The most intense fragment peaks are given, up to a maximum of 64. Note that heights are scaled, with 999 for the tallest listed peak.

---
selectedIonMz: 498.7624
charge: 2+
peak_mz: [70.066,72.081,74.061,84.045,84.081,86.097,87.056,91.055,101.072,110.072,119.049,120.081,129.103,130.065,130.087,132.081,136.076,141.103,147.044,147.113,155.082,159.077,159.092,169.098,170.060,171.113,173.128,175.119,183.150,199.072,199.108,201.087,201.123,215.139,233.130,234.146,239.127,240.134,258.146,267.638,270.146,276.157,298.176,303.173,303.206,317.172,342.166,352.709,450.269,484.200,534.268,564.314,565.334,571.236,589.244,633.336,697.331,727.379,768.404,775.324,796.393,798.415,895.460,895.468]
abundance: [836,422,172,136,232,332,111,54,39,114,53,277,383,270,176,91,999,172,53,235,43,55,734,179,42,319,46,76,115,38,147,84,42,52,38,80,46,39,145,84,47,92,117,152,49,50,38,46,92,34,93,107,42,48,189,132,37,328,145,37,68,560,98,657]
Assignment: TPAYNFGVK - very strong, 99%
Molecular formula: C47H69N11O13; Precursor mass error: +2.6 ppm; Matched intensity: 60%; Bond coverage: 7 of 8; Precursor neutral mass: 995.510 Da; Order not shown by the fragments: G7-V8
Annotation: 70.066 [imm(P)] | 72.081 [imm(V)] | 74.061 [a1] | 84.081 [imm(K-NH3)] | 87.056 [imm(N)] | 120.081 [imm(F)] | 129.103 [y1-H2O] | 130.087 [y1-NH3] | 136.076 [imm(Y)] | 141.103 [internal-PA-CO] | 147.113 [y1] | 169.098 [internal-PA] | 171.113 [a2] | 199.108 [b2] | 270.146 [b3] | 303.206 [y3] | 450.269 [y4] | 564.314 [y5] | 727.379 [y6] | 798.415 [y7] | 895.468 [y8]

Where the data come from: The sample was sourced from Sordaria macrospora. Sample details: material: mycelium; medium: biomalt maize medium (BMM), liquid; time: 3 days growth; extract: anti-TagRFP-T pulldown, in-gel tryptic digest. Cleavage enzyme: trypsin. Instrument for these spectra: Q Exactive HF. The peak lists were processed by MaxQuant, which moves fragments of known charge to their 1+ m/z.